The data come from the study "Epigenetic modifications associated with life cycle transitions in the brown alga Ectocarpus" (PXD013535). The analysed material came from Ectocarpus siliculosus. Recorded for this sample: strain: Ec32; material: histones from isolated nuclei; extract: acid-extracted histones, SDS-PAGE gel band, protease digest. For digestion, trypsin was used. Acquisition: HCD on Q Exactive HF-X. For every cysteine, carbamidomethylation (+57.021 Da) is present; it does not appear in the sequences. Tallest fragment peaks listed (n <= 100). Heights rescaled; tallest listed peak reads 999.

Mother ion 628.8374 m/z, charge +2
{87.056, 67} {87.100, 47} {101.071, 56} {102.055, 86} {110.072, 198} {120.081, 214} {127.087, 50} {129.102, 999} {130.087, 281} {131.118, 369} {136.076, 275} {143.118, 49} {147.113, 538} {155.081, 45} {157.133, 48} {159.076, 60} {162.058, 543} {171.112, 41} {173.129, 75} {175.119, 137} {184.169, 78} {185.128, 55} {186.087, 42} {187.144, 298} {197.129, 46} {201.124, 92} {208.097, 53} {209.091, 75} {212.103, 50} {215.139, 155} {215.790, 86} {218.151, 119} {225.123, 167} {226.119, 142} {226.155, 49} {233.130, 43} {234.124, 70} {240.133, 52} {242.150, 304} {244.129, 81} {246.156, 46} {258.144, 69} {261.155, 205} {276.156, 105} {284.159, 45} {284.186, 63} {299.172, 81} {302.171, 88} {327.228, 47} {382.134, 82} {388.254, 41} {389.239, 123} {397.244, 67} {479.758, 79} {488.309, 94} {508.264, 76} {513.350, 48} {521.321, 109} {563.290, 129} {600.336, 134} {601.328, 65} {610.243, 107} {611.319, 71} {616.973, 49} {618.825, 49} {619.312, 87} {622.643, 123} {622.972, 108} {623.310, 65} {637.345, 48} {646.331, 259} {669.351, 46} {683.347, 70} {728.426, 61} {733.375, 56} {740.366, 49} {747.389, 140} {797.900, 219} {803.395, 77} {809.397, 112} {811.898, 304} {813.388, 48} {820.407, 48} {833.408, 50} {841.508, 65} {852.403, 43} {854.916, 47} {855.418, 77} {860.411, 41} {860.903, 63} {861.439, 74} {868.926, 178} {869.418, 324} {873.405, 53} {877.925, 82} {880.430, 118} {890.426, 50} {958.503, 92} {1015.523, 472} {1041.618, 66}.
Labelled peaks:
Imm-N 87.056
Imm-Q 101.071
Imm-E 102.055
y1-H2O 129.102
y1-NH3 130.087
y1 147.113
b2-NH3 225.123
b2 242.150
y2-H2O 258.144
y2 276.156
b3 299.172
y3 389.239
y8 2+ 479.758
y4 488.309
y9 2+ 508.264
y10-H2O 2+ 563.290
y8 958.503
y9 1015.523
Best hit: LQGPNCVVLEK (confidence 99%)
Modified residues: only the fixed ones
Molecular formula: C54H93N15O17S
Calculated monoisotopic mass: 1255.6595 Da
Matched intensity: 32%
Bond coverage: 6 of 10
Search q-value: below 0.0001
Order taken from the database: L1-Q2, P4-V7
Likely interfering peptide: TLSIIKPDAVAK/2 at m/z 628.39, with b2 215.139, y2 218.151, b3 302.171, y4 388.254, y6 600.336, y7 728.426